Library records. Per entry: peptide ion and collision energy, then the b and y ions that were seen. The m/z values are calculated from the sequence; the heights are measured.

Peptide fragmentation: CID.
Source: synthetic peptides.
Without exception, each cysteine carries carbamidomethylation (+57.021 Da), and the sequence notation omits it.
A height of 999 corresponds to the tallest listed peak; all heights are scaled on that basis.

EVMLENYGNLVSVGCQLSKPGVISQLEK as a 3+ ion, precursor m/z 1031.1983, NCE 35
{360.159, 20} b3
{473.243, 30} b4
{485.782, 10} y9^2
{549.830, 30} y10^2
{593.346, 30} y11^2
{602.285, 40} b5
{604.330, 40} y5
{649.888, 20} y12^2
{713.917, 20} y13^2
{716.328, 30} b6
{717.414, 40} y6
{793.932, 60} y14^2
{816.483, 30} y7
{822.443, 470} y15^2
{871.977, 140} y16^2
{873.504, 80} y8
{879.392, 70} b7
{915.493, 719} y17^2
{936.413, 30} b8
{965.027, 370} y18^2
{970.557, 180} y9
{1021.569, 40} y19^2
{1050.456, 20} b9
{1061.519, 20} b19^2
{1078.591, 40} y20^2
{1098.652, 70} y10
{1107.102, 999} y21^2
{1110.045, 20} b20^2
{1138.556, 40} b21^2
{1163.540, 50} b10
{1185.684, 20} y11
{1188.633, 440} y22^2
{1244.632, 40} b23^2
{1245.655, 809} y23^2
{1262.609, 70} b11
{1298.768, 20} y12
{1310.176, 589} y24^2
{1349.641, 30} b12
{1352.178, 10} b25^2
{1366.718, 240} y25^2
{1408.720, 30} b26^2
{1426.826, 20} y13
{1432.238, 80} y26^2
{1448.709, 20} b13

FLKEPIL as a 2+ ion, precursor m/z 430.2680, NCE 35
{132.102, 200} y1
{245.186, 20} y2
{261.160, 240} b2
{308.179, 70} b5^2
{342.239, 50} y3
{364.721, 370} b6^2
{389.255, 20} b3
{471.281, 20} y4
{518.297, 50} b4
{599.376, 749} y5
{615.350, 140} b5
{712.460, 50} y6
{728.434, 999} b6

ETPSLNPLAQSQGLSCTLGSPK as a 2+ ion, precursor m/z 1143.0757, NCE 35
{388.219, 20} y4
{501.303, 10} y5
{602.351, 20} y6
{642.309, 30} b6
{762.381, 40} y7
{822.425, 110} y16^2
{849.413, 150} y8
{852.446, 20} b8
{879.446, 50} y17^2
{923.483, 40} b9
{935.988, 10} y18^2
{962.498, 30} y9
{1019.519, 250} y10
{1028.031, 999} y20^2
{1051.542, 60} b10
{1078.554, 20} y21^2
{1234.610, 280} y12
{1266.632, 30} b12
{1362.668, 220} y13
{1433.705, 170} y14
{1436.738, 40} b14
{1523.770, 10} b15
{1546.789, 20} y15
{1643.842, 330} y16
{1757.885, 100} y17
{1897.932, 20} b18

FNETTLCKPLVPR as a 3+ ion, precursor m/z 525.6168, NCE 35
{175.119, 20} y1
{262.119, 190} b2
{272.172, 30} y2
{291.192, 90} y5^2
{355.240, 70} y6^2
{371.240, 40} y3
{391.161, 80} b3
{435.255, 120} y7^2
{484.324, 50} y4
{492.209, 200} b4
{497.737, 130} b8^2
{542.321, 380} y9^2
{581.377, 260} y5
{593.257, 270} b5
{657.366, 999} y11^2
{706.341, 60} b6
{709.472, 30} y6
{714.387, 340} y12^2
{866.371, 60} b7

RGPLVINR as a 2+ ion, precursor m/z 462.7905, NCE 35
{175.119, 639} y1
{212.637, 40} b4^2
{214.130, 80} b2
{251.161, 20} y4^2
{262.171, 40} b5^2
{289.162, 80} y2
{307.703, 20} y5^2
{311.183, 10} b3
{356.229, 140} y6^2
{375.735, 310} b7^2
{384.740, 160} y7^2
{402.246, 170} y3
{424.267, 310} b4
{501.314, 170} y4
{523.335, 779} b5
{614.398, 60} y5
{636.419, 559} b6
{711.451, 390} y6
{750.462, 839} b7
{768.473, 999} y7

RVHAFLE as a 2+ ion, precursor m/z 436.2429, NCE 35
{148.060, 140} y1
{232.640, 70} b4^2
{256.177, 30} b2
{261.145, 480} y2
{306.174, 729} b5^2
{358.192, 20} y6^2
{362.716, 999} b6^2
{393.236, 190} b3
{408.213, 80} y3
{464.273, 240} b4
{479.250, 40} y4
{611.341, 879} b5
{616.309, 30} y5
{724.425, 270} b6

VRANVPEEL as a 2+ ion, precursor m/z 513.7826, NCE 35
{256.177, 10} b2
{261.145, 30} y2
{383.714, 30} b7^2
{441.257, 30} b4
{448.235, 619} b8^2
{487.240, 869} y4
{540.325, 999} b5
{586.308, 20} y5
{637.378, 20} b6
{766.421, 140} b7
{771.388, 20} y7
{895.463, 110} b8

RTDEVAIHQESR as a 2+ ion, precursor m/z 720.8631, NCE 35
{258.156, 50} b2
{262.151, 310} y2
{373.183, 579} b3
{391.194, 40} y3
{461.741, 30} b8^2
{470.254, 40} y8^2
{502.226, 240} b4
{519.252, 70} y4
{525.770, 140} b9^2
{590.291, 140} b10^2
{592.289, 20} y10^2
{601.294, 70} b5
{633.807, 90} b11^2
{642.813, 70} y11^2
{656.311, 230} y5
{672.331, 260} b6
{769.395, 110} y6
{785.415, 280} b7
{840.432, 150} y7
{922.474, 230} b8
{939.501, 390} y8
{1050.533, 190} b9
{1068.543, 999} y9
{1179.575, 529} b10
{1183.570, 120} y10
{1266.607, 70} b11
{1284.618, 210} y11

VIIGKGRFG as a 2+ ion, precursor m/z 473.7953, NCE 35
{213.160, 240} b2
{282.666, 50} y5^2
{311.177, 100} y6^2
{326.244, 30} b3
{362.745, 40} b7^2
{367.719, 999} y7^2
{379.209, 10} y3
{383.265, 20} b4
{424.261, 210} y8^2
{436.230, 390} y4
{511.360, 10} b5
{564.325, 120} y5
{621.347, 599} y6
{734.431, 490} y7

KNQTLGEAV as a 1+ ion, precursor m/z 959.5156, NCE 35
{371.204, 60} b3
{472.251, 70} b4
{488.271, 20} y5
{585.336, 230} b5
{589.319, 50} y6
{642.357, 80} b6
{717.378, 90} y7
{771.400, 779} b7
{831.421, 120} y8
{842.437, 999} b8

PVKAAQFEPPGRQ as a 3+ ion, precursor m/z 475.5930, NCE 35
{197.128, 20} b2
{229.130, 50} y4^2
{277.656, 669} y5^2
{298.182, 20} b6^2
{325.223, 20} b3
{360.199, 20} y3
{371.716, 50} b7^2
{415.711, 10} y7^2
{436.237, 699} b8^2
{457.252, 250} y4
{484.764, 90} b9^2
{554.305, 999} y5
{595.356, 60} b6
{614.825, 70} y11^2
{639.851, 30} b12^2
{664.359, 30} y12^2
{683.347, 40} y6
{742.425, 40} b7
{830.416, 20} y7
{871.467, 210} b8

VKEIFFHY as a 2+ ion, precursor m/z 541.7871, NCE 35
{182.081, 110} y1
{228.171, 190} b2
{319.140, 110} y2
{357.213, 160} b3
{428.205, 40} y6^2
{451.250, 450} b7^2
{466.208, 130} y3
{470.297, 100} b4
{492.253, 380} y7^2
{613.277, 270} y4
{617.366, 70} b5
{726.361, 280} y5
{764.434, 90} b6
{855.404, 999} y6
{901.493, 210} b7
{983.499, 20} y7